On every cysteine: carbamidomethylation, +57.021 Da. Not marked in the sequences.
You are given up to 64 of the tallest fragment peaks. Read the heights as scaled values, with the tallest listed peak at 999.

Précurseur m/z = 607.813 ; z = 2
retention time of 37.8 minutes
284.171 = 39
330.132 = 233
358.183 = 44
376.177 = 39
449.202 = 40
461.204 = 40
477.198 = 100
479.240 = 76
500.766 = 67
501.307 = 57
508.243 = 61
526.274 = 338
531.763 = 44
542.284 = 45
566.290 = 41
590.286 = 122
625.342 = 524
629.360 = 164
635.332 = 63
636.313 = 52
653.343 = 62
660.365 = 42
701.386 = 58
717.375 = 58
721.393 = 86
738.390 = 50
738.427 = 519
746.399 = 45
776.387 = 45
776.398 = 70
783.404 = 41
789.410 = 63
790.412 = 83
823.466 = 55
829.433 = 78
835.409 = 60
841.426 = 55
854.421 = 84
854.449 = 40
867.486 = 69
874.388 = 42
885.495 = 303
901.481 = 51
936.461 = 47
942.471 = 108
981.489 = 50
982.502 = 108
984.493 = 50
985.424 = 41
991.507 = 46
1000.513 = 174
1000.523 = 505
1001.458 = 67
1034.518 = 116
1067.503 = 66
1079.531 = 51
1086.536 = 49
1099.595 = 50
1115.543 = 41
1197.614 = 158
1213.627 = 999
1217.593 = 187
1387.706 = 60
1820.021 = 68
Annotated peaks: y2 +HK = 284.171 | y4 +NQ = 526.274 | y5 +V = 625.342 | y6 +L = 738.427 | y7 +F = 885.495 | y8 +D = 1000.523 | y8++ = 500.766 | y9 +V = 1099.595 | b3 +DVD = 330.132 | b4 +F = 477.198 | b5 +L = 590.286 | y6-NH3 = 721.393 | y8-H2O = 982.502 | a4 = 449.202 | int(VNQH) = 479.240
Peptide call: DVDFLVNQHK (confidence 99%)
PTMs: none; Molecular formula: C54H83N15O17; Calculated mass: 1213.6091 Da; Bonds covered: 7 of 9; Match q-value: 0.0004; Precursor neutral mass: 1213.611 Da

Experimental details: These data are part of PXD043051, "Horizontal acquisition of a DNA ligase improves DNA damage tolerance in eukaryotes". The sample comes from Adineta vaga. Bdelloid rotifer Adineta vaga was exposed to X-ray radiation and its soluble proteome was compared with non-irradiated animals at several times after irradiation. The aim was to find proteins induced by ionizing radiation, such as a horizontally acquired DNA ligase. Experimental condition: material: whole animal soluble protein extract. enzyme=trypsin. Instrument of acquisition: timsTOF Pro.